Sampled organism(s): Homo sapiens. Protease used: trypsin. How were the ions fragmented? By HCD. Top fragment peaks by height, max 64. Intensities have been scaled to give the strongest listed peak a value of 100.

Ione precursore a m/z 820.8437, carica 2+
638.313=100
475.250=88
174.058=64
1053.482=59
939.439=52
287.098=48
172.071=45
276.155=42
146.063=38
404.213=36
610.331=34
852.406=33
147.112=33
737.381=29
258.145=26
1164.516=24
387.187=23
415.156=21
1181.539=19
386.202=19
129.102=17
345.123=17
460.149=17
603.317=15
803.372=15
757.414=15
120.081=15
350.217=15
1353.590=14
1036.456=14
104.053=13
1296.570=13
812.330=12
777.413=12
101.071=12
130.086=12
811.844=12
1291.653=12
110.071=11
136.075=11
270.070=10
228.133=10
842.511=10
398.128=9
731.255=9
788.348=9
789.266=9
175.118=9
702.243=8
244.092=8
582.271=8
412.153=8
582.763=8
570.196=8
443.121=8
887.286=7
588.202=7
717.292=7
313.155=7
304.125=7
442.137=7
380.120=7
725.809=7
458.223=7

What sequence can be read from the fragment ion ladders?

The uncharged mass of the precursor at m/z 820.8437 (2+) is 1639.673 Da.

Beginning at water plus a proton (19.018), read the y ions from the C-terminus:
y1 147.112: +128.094 = K
y2 276.155: +129.043 = E
y3 404.213: +128.058 = Q
y4 475.250: +71.037 = A
y5 638.313: +163.063 = Y
y6 737.381: +99.068 = V
y7 852.406: +115.025 = D
y8 939.439: +87.033 = S
y9 1053.482: +114.043 = N
y10 1181.539: +128.057 = Q
y11 1296.570: +115.031 = D
y12 1353.590: +57.020 = G
Gap between the last y ion and the whole peptide (MH+): 287.09 = an unassigned stretch

Reading the b ions from the N-terminus, with a proton (1.007) as the start:
b1 174.058: +173.051 = M with the terminal +42.01
b3 345.123: +171.065 = tentatively G + N, order unknown
b4 460.149: +115.026 = D
b5 588.202: +128.053 = Q
b6 702.243: +114.041 = N

b 174.058 plus y 1353.590 differs from the neutral mass plus two protons by 114.04 = N

The matching peptide is (ac)-MNGDQNSDVYAQEK; 1639.678 Da is its calculated mass.

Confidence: confident
Peak identities:
ion	m/z
y1	147.112
y2	276.155
y3	404.213
y4	475.250
y5	638.313
y6	737.381
y7	852.406
y8	939.439
y9	1053.482
y10	1181.539
y11	1296.570
y12	1353.590
b1	174.058
b3	345.123
b4	460.149
b5	588.202
b6	702.243
y1-H2O	129.102
y1-NH3	130.086
y2-H2O	258.145
y3-H2O	386.202
y3-NH3	387.187
y4-NH3	458.223
y9-NH3	1036.456
y10-NH3	1164.516
y10-H2O²⁺	582.271
y10-NH3²⁺	582.763
y13-NH3²⁺	725.809
b4-H2O	442.137
b4-NH3	443.121
b5-H2O	570.196
b8-NH3	887.286
a1	146.063
precursor-H2O²⁺	811.844
precursor-NH3²⁺	812.330
int NG	172.071
int DQ	244.092
int NGD	287.098
int NGDQ	415.156
imm. Q	101.071
imm. M	104.053
imm. Y	136.075